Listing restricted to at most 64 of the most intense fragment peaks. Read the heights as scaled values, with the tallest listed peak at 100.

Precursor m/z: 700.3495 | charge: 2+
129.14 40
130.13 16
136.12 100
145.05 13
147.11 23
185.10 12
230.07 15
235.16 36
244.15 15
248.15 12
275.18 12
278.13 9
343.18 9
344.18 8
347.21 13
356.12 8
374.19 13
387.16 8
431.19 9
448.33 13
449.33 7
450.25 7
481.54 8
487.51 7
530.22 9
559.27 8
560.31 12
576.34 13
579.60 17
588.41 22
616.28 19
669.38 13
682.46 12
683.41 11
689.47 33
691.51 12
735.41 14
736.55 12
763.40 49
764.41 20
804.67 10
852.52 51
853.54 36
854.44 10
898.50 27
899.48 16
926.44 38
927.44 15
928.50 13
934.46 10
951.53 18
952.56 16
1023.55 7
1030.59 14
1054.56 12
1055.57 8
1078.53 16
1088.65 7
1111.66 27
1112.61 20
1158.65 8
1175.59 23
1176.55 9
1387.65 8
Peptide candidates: {"GSGSGCVYLQTSLK": "99%"}
Modified residues: none
Monoisotopic mass: 1398.6813 Da
Precursor error: +2.2 ppm
Share of listed intensity explained: 43%
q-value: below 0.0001
Protein match: Pregnancy zone protein (Pzp, Q61838)
Position in protein: 1334-1347
Neutral mass: 1398.684 Da
Assignments:
129.14 40 y1-H2O
130.13 16 ?
136.12 100 immonium Y
145.05 13 b2
147.11 23 y1
185.10 12 b3-NH3
230.07 15 ?
235.16 36 ?
244.15 15 ?
248.15 12 ?
275.18 12 ?
278.13 9 ?
343.18 9 ?
344.18 8 ?
347.21 13 y3
356.12 8 ?
374.19 13 ?
387.16 8 ?
431.19 9 b6-H2O
448.33 13 y4
449.33 7 ?
450.25 7 ?
481.54 8 ?
487.51 7 ?
530.22 9 b7-H2O
559.27 8 y5-NH3
560.31 12 ?
576.34 13 y5
579.60 17 ?
588.41 22 ?
616.28 19 ?
669.38 13 ?
682.46 12 ?
683.41 11 ?
689.47 33 y6
691.51 12 precursor-H2O 2+
735.41 14 ?
736.55 12 ?
763.40 49 ?
764.41 20 ?
804.67 10 ?
852.52 51 y7
853.54 36 y7 13C
854.44 10 ?
898.50 27 ?
899.48 16 ?
926.44 38 ?
927.44 15 ?
928.50 13 ?
934.46 10 b10-H2O
951.53 18 y8
952.56 16 ?
1023.55 7 ?
1030.59 14 ?
1054.56 12 y9
1055.57 8 y9 13C
1078.53 16 ?
1088.65 7 ?
1111.66 27 y10
1112.61 20 y10 13C
1158.65 8 ?
1175.59 23 ?
1176.55 9 ?
1387.65 8 ?

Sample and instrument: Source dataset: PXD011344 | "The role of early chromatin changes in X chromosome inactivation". Sampled organism(s): Mus musculus. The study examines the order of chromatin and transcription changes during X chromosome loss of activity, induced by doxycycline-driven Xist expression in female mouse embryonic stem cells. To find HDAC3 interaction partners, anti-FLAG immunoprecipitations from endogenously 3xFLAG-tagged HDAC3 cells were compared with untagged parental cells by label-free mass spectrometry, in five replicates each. Sample details: strain: TX1072 female embryonic stem cell line or derived clone; material: embryonic stem cell nuclear extract; extract: anti-FLAG immunoprecipitation, on-bead digest. Digested with trypsin. Note that the data were acquired on Orbitrap Fusion with HCD fragmentation. Fragment tolerance: 0.5 m/z.